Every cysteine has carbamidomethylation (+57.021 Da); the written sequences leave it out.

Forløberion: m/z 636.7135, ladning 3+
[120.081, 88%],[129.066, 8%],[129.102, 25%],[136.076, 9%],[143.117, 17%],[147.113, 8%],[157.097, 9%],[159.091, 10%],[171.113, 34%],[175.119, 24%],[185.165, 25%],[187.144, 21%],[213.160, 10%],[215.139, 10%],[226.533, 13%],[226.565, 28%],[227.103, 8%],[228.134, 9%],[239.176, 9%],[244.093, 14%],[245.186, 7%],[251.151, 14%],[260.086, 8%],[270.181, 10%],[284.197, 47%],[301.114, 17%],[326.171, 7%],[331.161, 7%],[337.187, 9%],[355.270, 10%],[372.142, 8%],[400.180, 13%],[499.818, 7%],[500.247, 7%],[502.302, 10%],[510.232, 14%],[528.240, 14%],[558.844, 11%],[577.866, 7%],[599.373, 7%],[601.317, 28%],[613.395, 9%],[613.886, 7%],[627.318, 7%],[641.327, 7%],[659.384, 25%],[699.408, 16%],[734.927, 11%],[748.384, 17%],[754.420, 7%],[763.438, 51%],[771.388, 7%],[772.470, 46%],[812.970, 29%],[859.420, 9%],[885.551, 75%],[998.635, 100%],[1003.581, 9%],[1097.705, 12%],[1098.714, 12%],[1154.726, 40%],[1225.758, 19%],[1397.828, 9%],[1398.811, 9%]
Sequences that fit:
1. IGIVGAGDAGVILLNEIKR, confident
Chemical formula: C85H150N24O25; Precursor mass error: -0.9 ppm; Bonds covered: 13 of 18; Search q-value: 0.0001; Protein match: Nucleoside-diphosphate sugar epimerase (Ferpe_0076, H9U9P5); Residues: 160-178; Species: Fervidobacterium pennivorans; Residues the ladder does not order: I1-G2, G7-D8, N15-K18
Fragment matches:
m/z 175.119: y1+
m/z 659.384: y5+
m/z 772.470: y6+
m/z 885.551: y7+
m/z 998.635: y8+
m/z 499.818: y8++
m/z 1097.705: y9+
m/z 1154.726: y10+
m/z 577.866: y10++
m/z 1225.758: y11+
m/z 699.408: y13++
m/z 734.927: y14++
m/z 763.438: y15++
m/z 812.970: y16++
m/z 171.113: b2+
m/z 284.197: b3+
m/z 143.117: a2+
m/z 129.066: internal GA
m/z 129.102: internal VG-CO
m/z 157.097: internal VG
m/z 185.165: internal IV-CO
m/z 213.160: internal IV
m/z 228.134: internal LN
m/z 244.093: internal NE
m/z 270.181: internal GIV
m/z 301.114: internal GAGD
m/z 1098.714: y9+ 13C

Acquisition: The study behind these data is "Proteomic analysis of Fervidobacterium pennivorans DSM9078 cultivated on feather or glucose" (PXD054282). organism=Fervidobacterium pennivorans DSM 9078. Sample details: strain: DSM 9078; genome: CP003260. Cleavage enzyme: trypsin. Source instrument: Orbitrap Exploris 480.